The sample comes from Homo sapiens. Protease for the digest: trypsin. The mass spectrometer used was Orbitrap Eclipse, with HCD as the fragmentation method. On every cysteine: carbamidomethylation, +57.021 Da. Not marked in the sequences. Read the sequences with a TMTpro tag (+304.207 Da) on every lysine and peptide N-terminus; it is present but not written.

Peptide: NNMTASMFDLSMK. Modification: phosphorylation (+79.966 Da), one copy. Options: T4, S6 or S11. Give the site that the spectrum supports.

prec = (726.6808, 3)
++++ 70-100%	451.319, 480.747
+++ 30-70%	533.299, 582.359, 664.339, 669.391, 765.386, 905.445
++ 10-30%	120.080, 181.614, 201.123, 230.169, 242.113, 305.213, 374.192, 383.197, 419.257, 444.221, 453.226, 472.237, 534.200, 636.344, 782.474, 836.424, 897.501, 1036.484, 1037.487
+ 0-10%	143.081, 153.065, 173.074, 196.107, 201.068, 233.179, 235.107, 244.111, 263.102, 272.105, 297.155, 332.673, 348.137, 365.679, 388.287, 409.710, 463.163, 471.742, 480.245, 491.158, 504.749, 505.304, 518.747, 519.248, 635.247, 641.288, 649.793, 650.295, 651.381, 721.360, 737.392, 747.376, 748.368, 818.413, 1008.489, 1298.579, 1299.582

The assignment to S6 agrees with b4 at 765.386 and b5 at 836.424, while the assignment to T4 does not. ion(s): y3 at 669.391, y4 at 782.474 and y5 at 897.501 | fits: S6 | does not fit: S11. Site assignment: S6 (NNMTAS(ph)MFDLSMK).

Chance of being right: 99%
Peak annotations:
imm F: 120.080
LS internal: 201.123
FD-CO internal: 235.107
FD internal: 263.102
tag ion: 305.213
b1: 419.257
y1: 451.319
a2: 505.304
b2: 533.299
y2: 582.359
a3: 636.344
y3-H2O: 651.381
b3: 664.339
y3: 669.391
a4: 737.392
b4-H2O: 747.376
b4: 765.386
y4: 782.474
b5-H2O: 818.413
b5: 836.424
y5: 897.501
b6-H3PO4: 905.445
b7-H3PO4: 1036.484
b7-H3PO4 isotope: 1037.487
b9-H3PO4: 1298.579